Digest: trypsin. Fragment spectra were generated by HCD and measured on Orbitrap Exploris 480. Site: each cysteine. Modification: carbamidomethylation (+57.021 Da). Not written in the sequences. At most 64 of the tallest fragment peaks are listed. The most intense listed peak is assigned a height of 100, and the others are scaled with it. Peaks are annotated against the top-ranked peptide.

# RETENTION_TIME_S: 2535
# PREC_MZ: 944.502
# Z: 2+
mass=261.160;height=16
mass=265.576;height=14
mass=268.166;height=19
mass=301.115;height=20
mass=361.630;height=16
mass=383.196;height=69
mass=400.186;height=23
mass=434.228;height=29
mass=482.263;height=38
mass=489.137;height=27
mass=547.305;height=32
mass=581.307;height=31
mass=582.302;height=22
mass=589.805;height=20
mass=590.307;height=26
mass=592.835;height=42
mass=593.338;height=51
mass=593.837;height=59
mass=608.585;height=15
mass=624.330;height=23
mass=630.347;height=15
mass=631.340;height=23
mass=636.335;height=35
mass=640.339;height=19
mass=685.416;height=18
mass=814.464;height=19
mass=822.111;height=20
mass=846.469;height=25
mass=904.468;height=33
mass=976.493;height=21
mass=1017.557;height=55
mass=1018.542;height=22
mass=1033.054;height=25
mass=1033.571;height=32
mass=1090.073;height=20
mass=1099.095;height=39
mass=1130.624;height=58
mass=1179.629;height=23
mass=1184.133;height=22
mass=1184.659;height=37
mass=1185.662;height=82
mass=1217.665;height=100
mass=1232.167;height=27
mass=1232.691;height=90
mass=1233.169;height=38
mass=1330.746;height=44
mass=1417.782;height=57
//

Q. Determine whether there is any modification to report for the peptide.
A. No modification to report.

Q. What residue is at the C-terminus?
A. Residue: lysine (K).

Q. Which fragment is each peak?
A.
1217.665: y11
1130.624: y10
1417.782: y13
1017.557: y9
1330.746: y12
904.468: y8
547.305: y5
434.228: y4
400.186: b4
301.115: int(AND)

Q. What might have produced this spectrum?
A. VANDASLSLLDEILSEAK
Certainty: secure, 99%

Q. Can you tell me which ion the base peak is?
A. Ion: y11. m/z: 1217.665. Corresponds to the last 11 residues (SLLDEILSEAK), charge 1+.

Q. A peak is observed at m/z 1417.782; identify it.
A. m/z: 1417.782 | Ion: y13 | Description: the last 13 residues (SLSLLDEILSEAK), charge 1+

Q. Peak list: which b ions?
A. b4.